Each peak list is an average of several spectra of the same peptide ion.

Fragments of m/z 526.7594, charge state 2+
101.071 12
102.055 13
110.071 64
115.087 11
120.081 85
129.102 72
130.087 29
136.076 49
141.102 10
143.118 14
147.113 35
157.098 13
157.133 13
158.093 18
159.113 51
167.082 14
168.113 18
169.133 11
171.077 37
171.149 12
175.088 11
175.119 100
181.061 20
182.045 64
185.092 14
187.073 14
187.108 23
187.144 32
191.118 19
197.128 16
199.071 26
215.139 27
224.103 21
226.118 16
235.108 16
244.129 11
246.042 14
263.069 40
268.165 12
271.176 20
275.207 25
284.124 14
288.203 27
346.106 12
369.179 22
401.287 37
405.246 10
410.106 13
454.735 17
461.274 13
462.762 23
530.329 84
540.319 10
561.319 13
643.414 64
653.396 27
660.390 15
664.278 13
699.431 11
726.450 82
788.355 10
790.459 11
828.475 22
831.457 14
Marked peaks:
y1	175.119
y2	288.203
y3	401.287
y4	530.329
y5	643.414
b2	263.069
b3	410.106
y1-17	158.093
y2-17	271.176
y6-64	726.450
b2-64	199.071
b3-64	346.106
imm E	102.055
ID: DM(ox)M(ox)IEILR
Match confidence: 99%
Calculated monoisotopic mass: 1051.5042 Da
Bond coverage: 6 of 7
Protein: Bacterioferritin (bfr, P0ABD3)
Location: 118-125
Order not shown by the fragments: D1-M2

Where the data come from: The origin of the sample is Escherichia coli. Precursors were fragmented using HCD.